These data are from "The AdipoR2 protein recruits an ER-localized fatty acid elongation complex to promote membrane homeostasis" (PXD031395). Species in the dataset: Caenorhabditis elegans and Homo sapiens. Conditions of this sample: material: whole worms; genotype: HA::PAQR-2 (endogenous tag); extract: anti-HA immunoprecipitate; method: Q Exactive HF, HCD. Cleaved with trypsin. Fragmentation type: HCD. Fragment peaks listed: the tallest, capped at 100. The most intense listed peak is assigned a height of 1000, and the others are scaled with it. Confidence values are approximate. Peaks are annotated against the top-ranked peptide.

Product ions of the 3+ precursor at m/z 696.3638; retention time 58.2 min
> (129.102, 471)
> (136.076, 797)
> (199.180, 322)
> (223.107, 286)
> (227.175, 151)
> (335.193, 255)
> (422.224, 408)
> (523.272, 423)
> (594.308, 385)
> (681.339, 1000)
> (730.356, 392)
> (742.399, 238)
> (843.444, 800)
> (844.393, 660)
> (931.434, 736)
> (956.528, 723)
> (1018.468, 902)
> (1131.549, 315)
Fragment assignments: 335.193 (y3+); 422.224 (y4+); 523.272 (y5+); 594.308 (y6+); 681.339 (y7+); 931.434 (y9+); 1018.468 (y10+); 1131.549 (y11+); 730.356 (b6+); 843.444 (b7+); 956.528 (b8+); 129.102 (y1-H2O+); 199.180 (LL-CO internal); 227.175 (LL internal); 136.076 (Y immonium)
Possible peptides:
#1 LTKEEELLLSSYSATSSTK | 0.99
Calculated monoisotopic mass: 2086.0681 Da | Precursor error: +0.7 ppm | Bonds covered: 10 of 18 | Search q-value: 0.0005 | Protein's organism: Caenorhabditis elegans | Observed mass: 2086.070 Da